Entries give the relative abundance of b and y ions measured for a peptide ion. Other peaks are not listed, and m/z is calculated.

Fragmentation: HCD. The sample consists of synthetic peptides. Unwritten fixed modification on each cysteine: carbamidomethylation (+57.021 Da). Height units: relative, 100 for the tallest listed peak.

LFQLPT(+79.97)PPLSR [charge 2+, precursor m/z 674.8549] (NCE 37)
175.1190 10.0 <y1>
261.1598 16.0 <b2>
285.1739 3.0 <y5 2+>
389.2183 28.0 <b3>
424.2073 9.0 <y7 2+>
472.2878 4.0 <y4>
502.3024 2.0 <b4>
569.3406 100.0 <y5>
847.4073 14.0 <y7>
960.4914 4.0 <y8>

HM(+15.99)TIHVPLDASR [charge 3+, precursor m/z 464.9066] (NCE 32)
175.1190 4.0 <y1>
262.1510 1.0 <y2>
285.1016 5.0 <b2>
318.6497 58.0 <b5 2+>
329.6796 37.0 <y6 2+>
333.1881 19.0 <y3>
368.1840 4.0 <b6 2+>
386.1493 4.0 <b3>
448.2150 24.0 <y4>
499.2333 22.0 <b4>
561.2991 21.0 <y5>
628.3268 1.0 <y11 2+>
636.2922 28.0 <b5>
658.3519 100.0 <y6>
735.3607 4.0 <b6>
757.4203 4.0 <y7>

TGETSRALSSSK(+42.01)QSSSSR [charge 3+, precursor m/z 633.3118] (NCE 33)
159.0764 22.0 <b2>
175.1190 8.0 <y1>
262.1510 7.0 <y2>
288.1190 9.0 <b3>
349.1830 12.0 <y3>
352.1721 7.0 <b7 2+>
408.7141 3.0 <b8 2+>
411.2092 11.0 <y7 2+>
436.2150 32.0 <y4>
498.2412 3.0 <y9 2+>
523.2471 100.0 <y5>
624.3149 4.0 <b12 2+>
632.2998 5.0 <b6>
633.8179 17.0 <y12 2+>
651.3057 88.0 <y6>
703.3369 14.0 <b7>
711.8684 4.0 <y13 2+>
755.3844 17.0 <y14 2+>
805.9083 47.0 <y15 2+>
816.4210 23.0 <b8>
821.4112 21.0 <y7>
870.4296 33.0 <y16 2+>
898.9403 29.0 <y17 2+>
903.4531 12.0 <b9>
908.4432 16.0 <y8>
990.4850 12.0 <b10>
995.4752 8.0 <y9>
1077.5171 22.0 <b11>
1082.5072 9.0 <y10>
1247.6227 8.0 <b12>

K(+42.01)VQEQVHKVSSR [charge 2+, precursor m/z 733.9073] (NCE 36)
175.1190 17.0 <y1>
262.1510 7.0 <y2>
270.1812 59.0 <b2>
349.1830 57.0 <y3>
398.2398 27.0 <b3>
448.2514 52.0 <y4>
527.2824 16.0 <b4>
535.2911 6.0 <y9 2+>
576.3464 52.0 <y5>
599.3204 19.0 <y10 2+>
648.8546 25.0 <y11 2+>
655.3409 7.0 <b5>
713.4053 100.0 <y6>
754.4094 4.0 <b6>
812.4737 53.0 <y7>
891.4683 5.0 <b7>
940.5323 54.0 <y8>
1019.5632 20.0 <b8>
1069.5748 77.0 <y9>
1197.6334 95.0 <y10>
1296.7019 14.0 <y11>

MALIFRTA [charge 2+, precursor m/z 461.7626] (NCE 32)
191.1026 3.0 <y2>
203.0849 66.0 <b2>
304.1818 5.0 <y5 2+>
316.1689 24.0 <b3>
347.2037 6.0 <y3>
494.2722 95.0 <y4>
607.3562 88.0 <y5>
720.4403 100.0 <y6>
791.4774 70.0 <y7>

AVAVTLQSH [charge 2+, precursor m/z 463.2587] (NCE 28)
156.0768 18.0 <y1>
171.1128 100.0 <b2>
242.1499 53.0 <b3>
243.1088 33.0 <y2>
293.1532 3.0 <y5 2+>
371.1674 19.0 <y3>
484.2514 18.0 <y4>
585.2991 80.0 <y5>
684.3675 34.0 <y6>
755.4046 93.0 <y7>

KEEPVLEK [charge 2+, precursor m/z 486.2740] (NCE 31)
147.1128 100.0 <y1>
258.1448 47.8 <b2>
276.1554 32.6 <y2>
387.1874 19.6 <b3>
389.2395 34.8 <y3>
484.2402 6.5 <b4>
583.3086 26.1 <b5>
585.3607 73.9 <y5>
696.3926 52.2 <b6>
714.4033 41.3 <y6>
825.4352 43.5 <b7>
843.4458 93.5 <y7>

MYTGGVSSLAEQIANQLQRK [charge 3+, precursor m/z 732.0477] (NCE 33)
147.1128 4.0 <y1>
295.1111 47.0 <b2>
303.2139 14.0 <y2>
396.1588 15.0 <b3>
429.2512 5.0 <y7 2+>
431.2725 16.0 <y3>
544.3566 15.0 <y4>
549.8226 5.0 <y9 2+>
614.3439 10.0 <y10 2+>
649.8624 17.0 <y11 2+>
672.4152 12.0 <y5>
706.4044 13.0 <y12 2+>
749.9205 21.0 <y13 2+>
786.4581 35.0 <y6>
793.4365 62.0 <y14 2+>
842.9706 11.0 <y15 2+>
857.4952 70.0 <y7>
871.4814 27.0 <y16 2+>
899.9921 61.0 <y17 2+>
950.5160 100.0 <y18 2+>
970.5792 38.0 <y8>
1032.0476 15.0 <y19 2+>
1098.6378 31.0 <y9>
1227.6804 33.0 <y10>
1298.7175 33.0 <y11>
1411.8016 8.0 <y12>
1498.8336 6.0 <y13>
1585.8656 6.0 <y14>

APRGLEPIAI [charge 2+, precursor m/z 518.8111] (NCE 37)
132.1019 42.0 <y1>
169.0972 5.0 <b2>
203.1390 38.0 <y2>
312.6768 6.0 <b6 2+>
325.1983 4.0 <b3>
361.2032 63.0 <b7 2+>
382.2197 2.0 <b4>
413.2758 2.0 <y4>
417.7452 2.0 <b8 2+>
453.2638 2.0 <b9 2+>
495.3038 17.0 <b5>
624.3464 100.0 <b6>
721.3992 21.0 <b7>
834.4832 33.0 <b8>
905.5203 15.0 <b9>

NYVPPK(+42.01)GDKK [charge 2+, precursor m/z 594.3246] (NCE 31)
147.1128 2.0 <y1>
275.2078 3.0 <y2>
278.1135 36.0 <b2>
377.1819 30.0 <b3>
406.2372 15.0 <y7 2+>
455.7715 3.0 <y8 2+>
617.3617 2.0 <y5>
714.4145 9.0 <y6>
811.4672 100.0 <y7>
910.5356 12.0 <y8>

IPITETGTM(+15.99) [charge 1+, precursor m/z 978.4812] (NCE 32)
166.0532 44.0 <y1>
211.1441 100.0 <b2>
267.1009 39.0 <y2>
324.1224 25.0 <y3>
324.2282 28.0 <b3>
425.1701 59.0 <y4>
425.2758 44.0 <b4>
554.2126 8.0 <y5>
554.3184 44.0 <b5>
655.2603 15.0 <y6>
655.3661 20.0 <b6>
712.3876 13.0 <b7>
768.3444 1.0 <y7>
813.4352 6.0 <b8>
865.3972 23.0 <y8>